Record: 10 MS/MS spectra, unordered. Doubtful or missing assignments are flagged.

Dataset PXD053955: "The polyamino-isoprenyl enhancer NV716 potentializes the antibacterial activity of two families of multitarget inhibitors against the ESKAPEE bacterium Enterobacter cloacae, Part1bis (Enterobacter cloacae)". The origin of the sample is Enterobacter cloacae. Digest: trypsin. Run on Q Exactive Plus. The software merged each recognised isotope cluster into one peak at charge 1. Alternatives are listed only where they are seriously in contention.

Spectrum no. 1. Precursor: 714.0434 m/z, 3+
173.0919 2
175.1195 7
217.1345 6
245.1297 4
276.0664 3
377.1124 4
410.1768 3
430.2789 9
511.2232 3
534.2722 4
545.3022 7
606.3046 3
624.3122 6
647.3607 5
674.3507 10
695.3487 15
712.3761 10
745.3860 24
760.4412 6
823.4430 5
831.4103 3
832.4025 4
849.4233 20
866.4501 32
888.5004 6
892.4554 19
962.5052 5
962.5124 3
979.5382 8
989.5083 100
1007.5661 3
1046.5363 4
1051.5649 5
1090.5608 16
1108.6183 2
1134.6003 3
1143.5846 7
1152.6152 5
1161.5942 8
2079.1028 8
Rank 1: NSAHTLAK[+43.0058]LATPFAEDAALR
Estimated probability: 90%
Calculated monoisotopic mass: 2139.1073 Da
Precursor mass error: +0.5 ppm
Explained intensity: 80%
Peak assignments:
- 173.09: AT internal
- 175.12: y_1
- 217.13: PF-CO internal
- 245.13: PF internal
- 410.18: b_4
- 430.28: y_4
- 511.22: b_5
- 545.30: y_5
- 606.30: b_6-H2O
- 624.31: b_6
- 674.35: y_6
- 695.35: b_7
- 745.39: y_7
- 849.42: b_8-NH3
- 866.45: b_8
- 892.46: y_8
- 962.51: b_9-NH3
- 979.54: b_9
- 989.51: y_9
- 1090.56: y_10
- 1134.60: b_11-NH3
- 1143.58: y_11-H2O
- 1161.59: y_11

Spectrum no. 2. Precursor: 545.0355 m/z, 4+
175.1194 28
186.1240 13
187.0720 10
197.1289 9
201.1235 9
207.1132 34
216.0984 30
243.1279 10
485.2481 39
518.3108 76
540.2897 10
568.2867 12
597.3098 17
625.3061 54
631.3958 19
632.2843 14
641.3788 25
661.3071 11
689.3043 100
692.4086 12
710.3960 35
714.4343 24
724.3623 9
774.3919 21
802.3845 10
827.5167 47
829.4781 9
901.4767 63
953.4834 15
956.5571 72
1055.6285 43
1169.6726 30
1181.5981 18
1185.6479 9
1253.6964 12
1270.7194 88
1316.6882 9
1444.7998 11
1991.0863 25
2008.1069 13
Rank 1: none found

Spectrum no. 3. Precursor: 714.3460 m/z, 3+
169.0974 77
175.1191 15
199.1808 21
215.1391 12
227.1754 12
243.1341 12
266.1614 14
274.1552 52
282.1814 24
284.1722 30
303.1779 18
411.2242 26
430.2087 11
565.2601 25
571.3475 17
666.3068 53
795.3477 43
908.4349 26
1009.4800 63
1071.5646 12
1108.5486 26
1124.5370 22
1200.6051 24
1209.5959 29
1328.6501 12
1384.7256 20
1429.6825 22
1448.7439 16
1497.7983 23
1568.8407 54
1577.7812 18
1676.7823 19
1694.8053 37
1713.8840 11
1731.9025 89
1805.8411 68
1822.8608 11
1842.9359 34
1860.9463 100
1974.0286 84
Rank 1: K[+43.0058]FQYGQHTVTLETGMMAR
Estimated probability: 70%
Alternatives: [+43.0058]-KFQYGQHTVTLETGMMAR, 20%
Same sequence; the site is what is uncertain.
Taxon: Enterobacter cloacae
Peak assignments (top candidate):
- 175.12: y_1
- 430.21: b_3-NH3
- 565.26: y_5
- 666.31: y_6
- 795.35: y_7
- 908.43: y_8
- 1009.48: y_9
- 1108.55: y_10
- 1209.60: y_11
- 1676.78: y_15-H2O
- 1694.81: y_15
- 1805.84: y_16-NH3
- 1822.86: y_16

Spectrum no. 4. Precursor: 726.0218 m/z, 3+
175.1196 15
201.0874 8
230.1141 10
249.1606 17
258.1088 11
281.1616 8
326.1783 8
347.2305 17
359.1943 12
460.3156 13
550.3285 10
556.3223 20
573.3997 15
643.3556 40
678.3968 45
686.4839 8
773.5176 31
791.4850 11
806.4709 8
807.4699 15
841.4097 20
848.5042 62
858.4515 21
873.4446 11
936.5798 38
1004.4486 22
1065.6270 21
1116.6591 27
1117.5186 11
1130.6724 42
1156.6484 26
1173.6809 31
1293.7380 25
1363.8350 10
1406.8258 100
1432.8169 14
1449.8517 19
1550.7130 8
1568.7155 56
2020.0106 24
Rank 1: EAVIC[+57.0215]EWTETVNTPAAQTR
Estimated probability: 60%
Peak assignments:
- 175.12: y_1
- 201.09: b_2
- 643.36: y_6
- 841.41: y_8-NH3
- 858.45: y_8

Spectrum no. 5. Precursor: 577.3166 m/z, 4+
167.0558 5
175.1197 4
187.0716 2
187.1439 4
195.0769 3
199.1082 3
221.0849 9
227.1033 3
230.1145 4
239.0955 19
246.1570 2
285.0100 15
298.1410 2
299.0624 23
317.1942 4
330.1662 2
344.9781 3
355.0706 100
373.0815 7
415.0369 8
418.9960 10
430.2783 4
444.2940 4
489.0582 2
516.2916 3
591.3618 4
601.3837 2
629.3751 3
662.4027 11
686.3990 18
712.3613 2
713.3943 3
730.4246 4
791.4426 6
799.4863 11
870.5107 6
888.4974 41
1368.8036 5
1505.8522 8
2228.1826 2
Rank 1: TQETDLLHAIEK[+57.0215]ALGINQVR
Estimated probability: 25%
Alternatives: TQETDLLHAIE[+57.0215]KALGINQVR, 10%
Same sequence; the site is what is uncertain.
Peak assignments (top candidate):
- 175.12: y_1
- 230.11: b_2
- 516.29: y_4
- 629.38: y_5
- 686.40: y_6
- 799.49: y_7
- 870.51: y_8
- 1368.80: y_12
- 1505.85: y_13

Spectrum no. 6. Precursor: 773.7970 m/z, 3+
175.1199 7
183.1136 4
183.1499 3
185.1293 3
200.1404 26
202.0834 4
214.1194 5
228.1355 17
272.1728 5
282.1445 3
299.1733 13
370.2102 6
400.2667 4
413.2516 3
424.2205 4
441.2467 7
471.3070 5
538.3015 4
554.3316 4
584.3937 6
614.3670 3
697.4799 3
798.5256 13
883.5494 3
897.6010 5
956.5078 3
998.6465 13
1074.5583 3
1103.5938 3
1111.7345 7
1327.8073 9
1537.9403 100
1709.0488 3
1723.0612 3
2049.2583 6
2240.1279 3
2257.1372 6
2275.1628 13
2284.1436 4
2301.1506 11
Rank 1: NIAAALGK[+43.0058]PLSELTVTILAKPR
Estimated probability: 90%
Calculated monoisotopic mass: 2318.3686 Da
Precursor mass error: +0.3 ppm
Explained intensity: 78%
Taxon: Enterobacter cloacae
Peak assignments:
- 175.12: y_1
- 185.13: IA internal
- 200.14: a_2
- 214.12: AAA internal
- 228.14: b_2
- 272.17: y_2
- 282.14: b_3-NH3
- 299.17: b_3
- 370.21: b_4
- 400.27: y_3
- 413.25: a_5
- 424.22: b_5-NH3
- 441.25: b_5
- 471.31: y_4
- 554.33: b_6
- 584.39: y_5
- 697.48: y_6
- 798.53: y_7
- 883.55: y_16++
- 897.60: y_8
- 998.65: y_9
- 1111.73: y_10
- 1327.81: y_12
- 1537.94: y_14
- 1709.05: y_15

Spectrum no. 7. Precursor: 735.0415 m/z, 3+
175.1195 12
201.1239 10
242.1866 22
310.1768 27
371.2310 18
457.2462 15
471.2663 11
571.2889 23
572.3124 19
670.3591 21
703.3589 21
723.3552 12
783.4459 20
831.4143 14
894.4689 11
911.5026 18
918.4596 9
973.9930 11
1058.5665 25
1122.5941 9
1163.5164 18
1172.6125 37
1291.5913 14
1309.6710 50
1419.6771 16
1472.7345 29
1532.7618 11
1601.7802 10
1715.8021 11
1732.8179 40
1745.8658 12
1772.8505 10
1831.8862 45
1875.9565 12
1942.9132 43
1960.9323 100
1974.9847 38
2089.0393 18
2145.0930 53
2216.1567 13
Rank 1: LKEVMEYHNFQLVNFYK via the M+1 peak
Estimated probability: 99%
Calculated monoisotopic mass: 2201.0979 Da
Explained intensity: 68%
Taxon: Enterobacter cloacae
Peak assignments:
- 242.19: b_2
- 310.18: y_2
- 371.23: b_3
- 457.25: y_3
- 571.29: y_4
- 670.36: y_5
- 783.45: y_6
- 894.47: y_7-NH3
- 911.50: y_7
- 1058.57: y_8
- 1172.61: y_9
- 1309.67: y_10
- 1419.68: b_11
- 1472.73: y_11
- 1532.76: b_12
- 1601.78: y_12
- 1715.80: y_13-NH3
- 1732.82: y_13
- 1745.87: b_14
- 1831.89: y_14
- 1942.91: y_15-H2O
- 1960.93: y_15
- 2089.04: y_16

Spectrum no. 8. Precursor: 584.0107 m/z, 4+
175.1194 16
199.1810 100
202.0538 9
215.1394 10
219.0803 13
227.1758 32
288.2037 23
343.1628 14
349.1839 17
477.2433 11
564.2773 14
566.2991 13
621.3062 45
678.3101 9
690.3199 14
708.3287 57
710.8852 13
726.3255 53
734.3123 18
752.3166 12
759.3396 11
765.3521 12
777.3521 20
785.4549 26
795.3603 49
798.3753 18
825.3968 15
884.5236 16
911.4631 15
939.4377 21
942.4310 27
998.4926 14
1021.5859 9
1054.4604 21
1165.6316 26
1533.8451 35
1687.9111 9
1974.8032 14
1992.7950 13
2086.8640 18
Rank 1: LLEGEDAHLSSSQFSSGSQSSR + an aluminium ion in place of three protons (+23.958 Da) (site open)
Estimated probability: 40%
Peak assignments:
- 175.12: y_1
- 199.18: a_2
- 227.18: b_2
- 349.18: y_3
- 477.24: y_4
- 564.28: y_5
- 690.32: y_7-H2O
- 708.33: y_7
- 777.35: y_8-H2O
- 795.36: y_8
- 942.43: y_9

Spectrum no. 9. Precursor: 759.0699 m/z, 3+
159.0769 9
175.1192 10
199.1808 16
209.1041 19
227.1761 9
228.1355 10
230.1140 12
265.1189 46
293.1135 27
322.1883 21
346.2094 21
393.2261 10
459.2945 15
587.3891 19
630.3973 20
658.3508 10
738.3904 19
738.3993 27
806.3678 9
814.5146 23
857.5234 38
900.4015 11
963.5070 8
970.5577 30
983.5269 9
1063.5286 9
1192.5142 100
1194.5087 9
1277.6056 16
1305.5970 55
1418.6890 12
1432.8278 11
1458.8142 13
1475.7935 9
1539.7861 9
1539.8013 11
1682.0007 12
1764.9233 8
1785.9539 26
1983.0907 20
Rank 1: YEEEVRPSSDIINIK[+43.0058]IAQK
Estimated probability: 40%
Peak assignments:
- 199.18: II-CO internal
- 227.18: II internal
- 228.14: IN internal
- 265.12: a_2
- 293.11: b_2
- 346.21: y_3
- 459.29: y_4
- 630.40: y_5
- 806.37: b_6
- 857.52: y_7
- 983.53: y_17-NH3++
- 1192.51: b_10
- 1277.61: a_11
- 1305.60: b_11
- 1418.69: b_12
- 1983.09: y_17

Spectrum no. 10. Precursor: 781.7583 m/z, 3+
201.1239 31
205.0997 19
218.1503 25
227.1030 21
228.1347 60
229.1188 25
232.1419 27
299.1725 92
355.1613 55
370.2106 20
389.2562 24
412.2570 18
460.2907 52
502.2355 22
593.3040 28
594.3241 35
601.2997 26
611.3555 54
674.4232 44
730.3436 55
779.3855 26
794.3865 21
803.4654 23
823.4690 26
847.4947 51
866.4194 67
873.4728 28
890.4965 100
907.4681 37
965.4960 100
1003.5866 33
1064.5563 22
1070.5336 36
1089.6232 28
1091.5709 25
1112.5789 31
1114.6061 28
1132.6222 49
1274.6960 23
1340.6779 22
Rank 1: LNAIAQPEQFVEISETLAK[+43.0058]AK
Estimated probability: 90%
Calculated monoisotopic mass: 2342.2482 Da
Precursor mass error: +2.1 ppm
Explained intensity: 71%
Peak assignments:
- 201.12: y_2-NH3
- 218.15: y_2
- 227.10: PE internal
- 228.13: b_2
- 229.12: VE internal
- 299.17: b_3
- 355.16: QPE internal
- 370.21: NAIA internal
- 389.26: y_3
- 412.26: b_4
- 460.29: y_4
- 502.24: PEQF internal
- 594.32: b_6-NH3
- 601.30: PEQFV internal
- 611.36: b_6
- 674.42: y_6
- 730.34: PEQFVE internal
- 803.47: y_7
- 873.47: y_8-NH3
- 890.50: y_8
- 965.50: b_9
- 1003.59: y_9
- 1112.58: b_10
- 1114.61: y_10-H2O
- 1132.62: y_10
- 1340.68: b_12